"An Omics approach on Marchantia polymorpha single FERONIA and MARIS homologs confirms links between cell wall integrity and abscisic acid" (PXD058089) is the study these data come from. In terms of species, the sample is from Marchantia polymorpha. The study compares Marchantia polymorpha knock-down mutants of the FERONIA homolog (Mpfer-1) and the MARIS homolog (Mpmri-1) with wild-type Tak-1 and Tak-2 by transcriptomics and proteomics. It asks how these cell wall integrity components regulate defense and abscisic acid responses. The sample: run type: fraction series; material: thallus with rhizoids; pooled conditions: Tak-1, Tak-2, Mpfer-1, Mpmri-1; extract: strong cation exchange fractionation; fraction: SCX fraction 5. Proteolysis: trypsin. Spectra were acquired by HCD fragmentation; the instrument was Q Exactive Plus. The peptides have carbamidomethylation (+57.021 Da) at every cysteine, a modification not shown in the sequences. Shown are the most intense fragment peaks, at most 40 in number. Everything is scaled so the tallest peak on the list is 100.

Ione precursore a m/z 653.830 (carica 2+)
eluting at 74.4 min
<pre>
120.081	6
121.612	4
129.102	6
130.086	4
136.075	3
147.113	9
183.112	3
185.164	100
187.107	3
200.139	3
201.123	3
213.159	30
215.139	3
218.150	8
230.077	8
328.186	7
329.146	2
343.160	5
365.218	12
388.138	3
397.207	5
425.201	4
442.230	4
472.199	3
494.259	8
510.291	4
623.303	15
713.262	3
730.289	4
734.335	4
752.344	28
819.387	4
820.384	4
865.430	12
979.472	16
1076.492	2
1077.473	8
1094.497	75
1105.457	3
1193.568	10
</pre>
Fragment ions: [(147.113, "y1"), (218.150, "y2"), (365.218, "y3"), (494.259, "y4"), (623.303, "y5"), (752.344, "y6"), (865.430, "y7"), (979.472, "y8"), (1094.497, "y9"), (1193.568, "y10"), (213.159, "b2"), (328.186, "b3"), (442.230, "b4"), (129.102, "y1-H2O"), (130.086, "y1-NH3"), (200.139, "y2-H2O"), (201.123, "y2-NH3"), (734.335, "y6-H2O"), (1076.492, "y9-H2O"), (1077.473, "y9-NH3"), (425.201, "b4-NH3"), (185.164, "a2"), (230.077, "internal DN"), (329.146, "internal VDN"), (343.160, "internal DNL"), (388.138, "internal EEE"), (472.199, "internal DNLE"), (120.081, "immonium F")]
First choice: LVDNLEEEFAK
Posterior probability: 0.99
Modifications: none; Molecular formula: C58H91N13O21; Calculated monoisotopic mass: 1305.6452 Da; Explained intensity: 90%; Measured neutral mass: 1305.645 Da; Residues the ladder does not order: none